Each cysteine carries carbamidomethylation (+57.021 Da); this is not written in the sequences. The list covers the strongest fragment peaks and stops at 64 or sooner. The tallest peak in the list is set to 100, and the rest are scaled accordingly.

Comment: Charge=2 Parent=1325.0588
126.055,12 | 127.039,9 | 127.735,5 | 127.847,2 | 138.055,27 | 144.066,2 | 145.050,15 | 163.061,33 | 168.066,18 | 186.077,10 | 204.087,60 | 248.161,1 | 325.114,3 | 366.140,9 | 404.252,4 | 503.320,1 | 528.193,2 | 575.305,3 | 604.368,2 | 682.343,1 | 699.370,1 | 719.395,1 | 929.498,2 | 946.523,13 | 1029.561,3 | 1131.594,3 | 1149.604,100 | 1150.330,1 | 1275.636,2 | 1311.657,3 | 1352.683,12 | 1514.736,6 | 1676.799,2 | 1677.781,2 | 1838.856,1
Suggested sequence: LN[+1702.5813]DTVGVTK (fairly confident)
Modifications: an N-glycan of composition HexNAc2Hex8 on N2
Molecular formula: C104H177N13O65
Monoisotopic mass: 2648.0944 Da
Cleavages seen: 5 of 8
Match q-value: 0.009
Order not fixed by the main ion series: L1-N2, G6-V7, T8-K9
Peak labels: HexNAc fragment (138.055); HexNAc fragment (144.066); HexNAc-2H2O (168.066); HexNAc-H2O (186.077); HexNAc (204.087); y2 (248.161); HexHexNAc (366.140); y4 (404.252); y5 (503.320); Hex2HexNAc (528.193); Y1^2+ (575.305); y6 (604.368); b7-17 (682.343); b7 (699.370); y7 (719.395); Y0 (946.523); Y1 (1149.604); Y2 (1352.683); Y3 (1514.736); Y4 (1676.799); Y5 (1838.856)

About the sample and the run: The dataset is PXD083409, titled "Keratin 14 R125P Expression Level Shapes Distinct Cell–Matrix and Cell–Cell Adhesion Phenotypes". The sample comes from Homo sapiens. Sample conditions: material: integrin adhesion complexes from keratinocytes; time: 72 h culture; extract: DTBP-crosslinked integrin adhesion complex isolation, in-gel trypsin digestion. The protease used was trypsin. Instrument used: Q Exactive HF.